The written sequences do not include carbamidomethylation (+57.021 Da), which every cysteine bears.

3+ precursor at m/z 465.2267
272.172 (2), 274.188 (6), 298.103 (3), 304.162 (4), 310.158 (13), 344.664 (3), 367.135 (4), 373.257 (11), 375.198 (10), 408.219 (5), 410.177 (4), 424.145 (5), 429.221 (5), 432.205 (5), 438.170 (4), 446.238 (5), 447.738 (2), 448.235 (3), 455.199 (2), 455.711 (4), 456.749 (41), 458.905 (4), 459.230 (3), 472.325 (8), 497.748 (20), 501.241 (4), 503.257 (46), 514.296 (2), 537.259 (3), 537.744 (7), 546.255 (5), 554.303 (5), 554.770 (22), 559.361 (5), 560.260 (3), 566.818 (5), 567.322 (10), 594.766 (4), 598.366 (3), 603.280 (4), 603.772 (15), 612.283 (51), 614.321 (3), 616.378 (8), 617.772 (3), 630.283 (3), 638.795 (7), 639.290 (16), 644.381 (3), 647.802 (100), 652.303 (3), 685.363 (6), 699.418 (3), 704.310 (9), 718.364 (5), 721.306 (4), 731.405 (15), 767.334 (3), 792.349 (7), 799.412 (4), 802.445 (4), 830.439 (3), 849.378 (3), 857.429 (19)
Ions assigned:
* 304.16 = y_2 +ER
* 375.20 = y_3 +A
* 446.24 = y_4 +A
* 503.26 = y_5 +G
* 857.43 = y_6 +K[Biotin]
* 429.22 = y_6^2+
* 497.75 = y_7^2+ +H
* 554.77 = y_8^2+ +N
* 612.28 = y_9^2+ +D
* 647.80 = y_10^2+ +A
* 432.21 = y_10^3+
* 546.26 = y_8-NH3^2+
* 603.28 = y_9-H2O^2+
* 603.77 = y_9-NH3^2+
* 638.80 = y_10-H2O^2+
* 639.29 = y_10-NH3^2+
* 367.14 = internal DNH
* 721.31 = internal DNHK[Biotin]
First choice: VADNHK[Biotin]GAAER (probable)
Precursor error: +1.0 ppm | Bond coverage: 9 of 10 | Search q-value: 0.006 | Observed mass: 1392.658 Da | Specificity: one end was not made by the enzyme | Residues the ladder does not order: E10-R11

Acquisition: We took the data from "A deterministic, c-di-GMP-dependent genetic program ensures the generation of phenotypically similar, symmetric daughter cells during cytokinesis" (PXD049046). The biological source of the sample is Myxococcus xanthus. Recorded for this sample: material: cells; treatment: biotin 100 µM and cephalexin 35 µg/ml; time: 4 h; medium: 1% CTT liquid medium; extract: streptavidin enrichment of biotinylated proteins, on-bead tryptic digest. Digestion protease: trypsin. Spectra were recorded on Orbitrap Exploris 480 using HCD fragmentation.